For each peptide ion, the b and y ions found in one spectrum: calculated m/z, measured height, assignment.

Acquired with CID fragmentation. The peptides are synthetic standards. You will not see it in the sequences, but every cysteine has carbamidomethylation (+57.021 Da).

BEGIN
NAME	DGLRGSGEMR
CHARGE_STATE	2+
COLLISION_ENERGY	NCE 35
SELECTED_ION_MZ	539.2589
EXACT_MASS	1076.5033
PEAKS
[173.056,1%] "b2"
[175.119,1%] "y1"
[250.135,1%] "b5²⁺"
[286.140,1%] "b3"
[290.131,1%] "y5²⁺"
[306.159,23%] "y2"
[318.642,1%] "y6²⁺"
[322.162,1%] "b7²⁺"
[386.683,1%] "b8²⁺"
[396.693,1%] "y7²⁺"
[435.202,1%] "y3"
[442.241,1%] "b4"
[452.203,1%] "b9²⁺"
[453.235,1%] "y8²⁺"
[481.745,100%] "y9²⁺"
[492.223,1%] "y4"
[499.262,1%] "b5"
[579.255,1%] "y5"
[586.294,1%] "b6"
[636.277,5%] "y6"
[643.316,1%] "b7"
[772.358,21%] "b8"
[792.378,1%] "y7"
[903.399,2%] "b9"
[905.462,1%] "y8"
[962.484,1%] "y9"
END

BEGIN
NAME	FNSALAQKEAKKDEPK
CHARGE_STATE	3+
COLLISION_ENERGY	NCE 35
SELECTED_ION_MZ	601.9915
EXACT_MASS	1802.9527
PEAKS
[244.166,13%] "y2"
[262.119,8%] "b2"
[308.669,1%] "y5²⁺"
[349.151,2%] "b3"
[372.716,1%] "y6²⁺"
[373.208,3%] "y3"
[408.235,6%] "y7²⁺"
[420.188,1%] "b4"
[472.756,1%] "y8²⁺"
[488.235,2%] "y4"
[495.256,1%] "b9²⁺"
[533.272,1%] "b5"
[536.803,1%] "y9²⁺"
[594.822,1%] "b11²⁺"
[600.833,1%] "y10²⁺"
[604.309,1%] "b6"
[616.330,3%] "y5"
[636.351,9%] "y11²⁺"
[658.870,2%] "b12²⁺"
[692.893,22%] "y12²⁺"
[716.383,15%] "b13²⁺"
[728.412,23%] "y13²⁺"
[732.367,1%] "b7"
[744.425,1%] "y6"
[771.928,100%] "y14²⁺"
[780.904,69%] "b14²⁺"
[815.462,2%] "y7"
[828.949,21%] "y15²⁺"
[829.431,21%] "b15²⁺"
[860.462,1%] "b8"
[944.505,2%] "y8"
[989.505,3%] "b9"
[1060.542,1%] "b10"
[1072.600,1%] "y9"
[1188.637,1%] "b11"
[1200.658,1%] "y10"
[1271.695,1%] "y11"
[1316.732,1%] "b12"
[1431.759,1%] "b13"
END

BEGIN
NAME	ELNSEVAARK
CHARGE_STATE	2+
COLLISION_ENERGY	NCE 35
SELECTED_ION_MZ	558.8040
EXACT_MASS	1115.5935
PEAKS
[243.134,11%] "b2"
[303.214,15%] "y2"
[337.203,1%] "y6²⁺"
[357.177,9%] "b3"
[374.251,34%] "y3"
[380.719,16%] "y7²⁺"
[437.741,98%] "y8²⁺"
[444.209,7%] "b4"
[445.288,92%] "y4"
[494.283,59%] "y9²⁺"
[544.357,100%] "y5"
[573.251,7%] "b5"
[672.320,7%] "b6"
[673.399,41%] "y6"
[743.357,5%] "b7"
[760.431,52%] "y7"
[814.394,2%] "b8"
[874.474,52%] "y8"
[970.495,24%] "b9"
[987.558,1%] "y9"
END

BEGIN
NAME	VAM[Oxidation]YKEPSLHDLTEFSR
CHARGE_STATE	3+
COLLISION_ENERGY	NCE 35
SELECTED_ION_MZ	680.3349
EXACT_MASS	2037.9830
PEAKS
[205.113,1%] "y3²⁺"
[262.151,2%] "y2"
[305.157,1%] "b5²⁺"
[318.148,9%] "b3"
[320.158,1%] "y5²⁺"
[376.701,1%] "y6²⁺"
[409.219,17%] "y3"
[418.205,1%] "b7²⁺"
[434.214,1%] "y7²⁺"
[461.721,1%] "b8²⁺"
[481.212,6%] "b4"
[518.263,3%] "b9²⁺"
[538.262,19%] "y4"
[559.285,19%] "y9²⁺"
[586.792,16%] "b10²⁺"
[602.801,37%] "y10²⁺"
[609.307,7%] "b5"
[639.310,50%] "y5"
[644.306,53%] "b11²⁺"
[651.328,73%] "y11²⁺"
[700.848,17%] "b12²⁺"
[715.849,5%] "y12²⁺"
[738.349,35%] "b6"
[751.371,6%] "b13²⁺"
[752.394,56%] "y6"
[779.897,38%] "y13²⁺"
[815.893,12%] "b14²⁺"
[835.402,1%] "b7"
[861.428,68%] "y14²⁺"
[867.421,100%] "y7"
[889.427,5%] "b15²⁺"
[922.434,4%] "b8"
[934.946,29%] "y15²⁺"
[970.465,9%] "y16²⁺"
[1004.480,20%] "y8"
[1035.518,26%] "b9"
[1117.564,2%] "y9"
[1172.577,1%] "b10"
[1204.596,1%] "y10"
[1287.604,1%] "b11"
[1301.648,8%] "y11"
[1430.691,1%] "y12"
[1558.786,1%] "y13"
[1721.849,1%] "y14"
END